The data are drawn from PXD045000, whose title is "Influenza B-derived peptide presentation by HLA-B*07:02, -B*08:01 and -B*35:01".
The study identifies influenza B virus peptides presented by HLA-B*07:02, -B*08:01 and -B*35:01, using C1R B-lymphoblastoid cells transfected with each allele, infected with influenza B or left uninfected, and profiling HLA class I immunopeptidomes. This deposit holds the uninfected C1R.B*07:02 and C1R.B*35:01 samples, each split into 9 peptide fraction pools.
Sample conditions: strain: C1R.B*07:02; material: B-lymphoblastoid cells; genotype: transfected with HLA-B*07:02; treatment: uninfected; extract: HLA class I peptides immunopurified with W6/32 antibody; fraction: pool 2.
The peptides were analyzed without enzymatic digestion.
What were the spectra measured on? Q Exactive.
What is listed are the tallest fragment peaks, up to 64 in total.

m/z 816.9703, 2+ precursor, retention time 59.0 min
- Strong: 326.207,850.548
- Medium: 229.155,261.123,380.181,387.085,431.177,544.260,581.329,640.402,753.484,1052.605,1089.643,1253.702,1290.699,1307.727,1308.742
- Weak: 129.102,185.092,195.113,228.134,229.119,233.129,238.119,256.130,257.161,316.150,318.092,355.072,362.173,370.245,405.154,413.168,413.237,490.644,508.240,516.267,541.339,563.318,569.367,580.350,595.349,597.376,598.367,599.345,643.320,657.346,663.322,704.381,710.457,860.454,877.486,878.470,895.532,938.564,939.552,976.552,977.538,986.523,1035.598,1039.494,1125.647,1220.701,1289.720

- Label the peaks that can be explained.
  - 185.092: internal SP
- 195.113: internal PP
- 228.134: internal IN
- 229.119: internal DI
- 229.155: y2
- 238.119: internal PAS-18
- 256.130: internal PAS
- 326.207: y3
- 413.237: y4
- 541.339: b5
- 563.318: y6-18
- 581.329: y6
- 640.402: b6
- 753.484: b7
- 938.564: b9
- 1035.598: b10-17
- 1052.605: b10
- 1220.701: b12
- 1289.720: b13-18
- 1290.699: b13-17
- 1307.727: b13

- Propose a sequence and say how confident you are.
  1. ALKDIVINANPASPPL, secure, 99%

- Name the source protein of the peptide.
  Aminoacyl tRNA synthase complex-interacting multifunctional protein 2 (AIMP2, Q13155), residues 118 to 133.

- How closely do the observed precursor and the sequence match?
  Calculation gives m/z 816.9696, hence an error of +0.9 ppm.

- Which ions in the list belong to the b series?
  b5, b6, b7, b9, b10, b12 and b13.